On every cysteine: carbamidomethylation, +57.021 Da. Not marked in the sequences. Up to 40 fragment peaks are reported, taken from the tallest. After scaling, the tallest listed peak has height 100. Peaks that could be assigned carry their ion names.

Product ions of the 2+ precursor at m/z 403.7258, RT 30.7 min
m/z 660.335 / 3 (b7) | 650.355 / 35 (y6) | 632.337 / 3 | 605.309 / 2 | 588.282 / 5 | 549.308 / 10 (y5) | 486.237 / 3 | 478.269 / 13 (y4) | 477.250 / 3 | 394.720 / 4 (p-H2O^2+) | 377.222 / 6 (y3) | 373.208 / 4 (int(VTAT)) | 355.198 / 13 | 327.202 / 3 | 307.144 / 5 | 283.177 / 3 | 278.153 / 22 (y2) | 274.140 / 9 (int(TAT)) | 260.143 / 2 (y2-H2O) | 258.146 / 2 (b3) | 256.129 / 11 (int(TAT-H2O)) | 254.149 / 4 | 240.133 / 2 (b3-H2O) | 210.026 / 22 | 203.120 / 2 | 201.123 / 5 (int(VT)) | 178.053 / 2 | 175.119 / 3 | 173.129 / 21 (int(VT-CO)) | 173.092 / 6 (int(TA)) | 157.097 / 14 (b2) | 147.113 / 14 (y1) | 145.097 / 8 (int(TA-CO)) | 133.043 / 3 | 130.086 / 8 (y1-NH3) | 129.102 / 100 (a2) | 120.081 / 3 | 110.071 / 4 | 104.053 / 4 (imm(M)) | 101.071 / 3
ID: GVTATVMK 99%
Molecular formula: C34H63N9O11S
Calculated mass: 805.4368 Da
Matched intensity: 78%
Order not fixed by the main ion series: G1-V2

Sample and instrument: The peptides result from digestion with trypsin. The mass spectrometer used was Q Exactive, with HCD as the fragmentation method.